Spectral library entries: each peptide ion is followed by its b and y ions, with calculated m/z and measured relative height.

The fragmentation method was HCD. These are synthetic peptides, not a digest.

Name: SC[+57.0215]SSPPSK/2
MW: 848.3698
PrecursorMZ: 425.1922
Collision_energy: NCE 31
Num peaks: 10
147.11 70 y1
214.63 20 y4^2+
234.14 50 y2
248.07 260 b2
331.20 210 y3
381.68 70 y7^2+
428.25 999 y4
515.28 190 y5
602.31 639 y6
762.35 20 y7

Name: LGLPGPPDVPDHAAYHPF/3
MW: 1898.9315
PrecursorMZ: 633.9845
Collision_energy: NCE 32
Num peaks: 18
166.09 30 y1
171.11 150 b2
263.14 999 y2
284.20 80 b3
400.20 80 y3
421.70 70 y7^2+
527.74 230 y9^2+
577.27 180 y10^2+
633.83 50 b13^2+
683.31 200 y12^2+
705.34 110 y6
731.84 330 y13^2+
760.35 140 y14^2+
808.88 170 y15^2+
842.39 80 y7
1054.47 300 y9
1153.54 30 y10
1365.62 60 y12

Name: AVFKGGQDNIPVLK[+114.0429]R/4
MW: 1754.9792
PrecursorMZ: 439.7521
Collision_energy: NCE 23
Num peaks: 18
171.11 220 b2
175.12 30 y1
265.67 30 y3^2+
363.73 999 y5^2+
417.26 90 y2
420.28 30 y6^2+
459.23 150 b9^2+
515.77 110 b10^2+
529.30 140 y13^3+
530.34 390 y3
562.32 10 y14^3+
564.30 20 b11^2+
629.41 120 y4
655.86 20 y11^2+
726.46 669 y5
803.40 30 b8
917.45 130 b9
1030.53 20 b10

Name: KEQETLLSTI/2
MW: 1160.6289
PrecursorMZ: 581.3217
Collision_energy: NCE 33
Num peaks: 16
132.10 549 y1
233.15 989 y2
258.14 80 b2
308.65 40 b5^2+
320.18 150 y3
365.19 40 b6^2+
386.20 80 b3
421.73 20 b7^2+
433.27 20 y4
465.25 30 b8^2+
515.25 100 b4
616.29 330 b5
729.38 999 b6
842.46 559 b7
929.49 180 b8
1030.54 70 b9

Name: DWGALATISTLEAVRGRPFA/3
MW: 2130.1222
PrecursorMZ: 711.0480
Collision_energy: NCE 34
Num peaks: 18
237.12 10 y2
302.11 210 b2
334.18 30 y3
359.14 330 b3
430.17 180 b4
437.26 30 y8^2+
543.26 60 b5
547.30 30 y5
608.84 30 y11^2+
614.29 20 b6
652.36 160 y12^2+
708.90 150 y13^2+
759.43 509 y14^2+
794.94 869 y15^2+
851.49 639 y16^2+
873.51 30 y8
887.00 170 y17^2+
915.52 999 y18^2+

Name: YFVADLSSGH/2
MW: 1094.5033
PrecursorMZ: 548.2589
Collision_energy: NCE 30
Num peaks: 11
156.08 210 y1
213.10 170 y2
300.13 180 y3
311.14 999 b2
387.16 260 y4
410.21 130 b3
500.25 260 y5
615.27 380 y6
686.31 899 y7
785.38 989 y8
932.45 170 y9

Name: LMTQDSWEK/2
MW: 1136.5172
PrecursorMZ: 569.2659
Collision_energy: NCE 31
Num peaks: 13
147.11 80 y1
245.13 180 b2
276.16 40 y2
346.18 30 b3
396.68 20 y6^2+
447.20 60 y7^2+
462.23 60 y3
512.72 20 y8^2+
549.27 130 y4
664.29 210 y5
792.35 140 y6
893.40 999 y7
1024.44 190 y8

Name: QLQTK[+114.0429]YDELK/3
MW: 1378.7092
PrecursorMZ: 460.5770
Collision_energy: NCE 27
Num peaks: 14
147.11 230 y1
242.15 90 b2
260.20 290 y2
334.17 40 y5^2+
370.21 30 b3
389.24 110 y3
455.24 190 y6^2+
471.26 50 b4
504.27 509 y4
505.76 180 y7^2+
569.79 20 y8^2+
667.33 999 y5
909.47 50 y6
1010.52 60 y7

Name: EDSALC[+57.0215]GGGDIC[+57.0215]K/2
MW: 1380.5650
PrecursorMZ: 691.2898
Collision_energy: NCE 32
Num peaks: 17
147.11 50 y1
245.08 90 b2
307.14 350 y2
332.11 130 b3
403.15 160 b4
420.23 130 y3
433.68 60 y8^2+
490.22 30 y9^2+
516.23 30 b5
535.25 20 y4
592.28 60 y5
649.30 160 y6
706.32 729 y7
866.35 999 y8
979.43 420 y9
1050.47 120 y10
1137.50 100 y11

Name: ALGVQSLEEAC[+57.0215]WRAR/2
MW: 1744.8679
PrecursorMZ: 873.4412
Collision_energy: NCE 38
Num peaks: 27
175.12 390 y1
185.13 619 b2
242.15 999 b3
246.16 200 y2
341.22 200 b4
402.26 60 y3
469.28 30 b5
474.73 130 y7^2+
539.25 30 y8^2+
556.31 60 b6
588.34 50 y4
595.79 100 y9^2+
639.31 110 y10^2+
703.34 80 y11^2+
748.37 60 y5
752.87 80 y12^2+
781.38 220 y13^2+
819.40 130 y6
837.92 140 y14^2+
948.45 90 y7
1077.49 100 y8
1190.57 50 y9
1277.61 150 y10
1405.66 100 y11
1500.73 40 b13
1561.75 30 y13
1571.76 50 b14

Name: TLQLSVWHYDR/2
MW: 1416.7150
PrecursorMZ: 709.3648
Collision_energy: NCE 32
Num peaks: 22
175.12 280 y1
215.14 350 b2
290.15 80 y2
343.20 420 b3
388.68 60 y5^2+
438.21 20 y6^2+
453.21 230 y3
456.28 70 b4
481.73 60 y7^2+
538.27 70 y8^2+
543.31 30 b5
590.27 420 y4
602.30 130 y9^2+
658.84 60 y10^2+
776.35 669 y5
828.46 10 b7
875.42 300 y6
962.45 999 y7
965.52 20 b8
1075.53 709 y8
1203.59 420 y9
1243.61 20 b10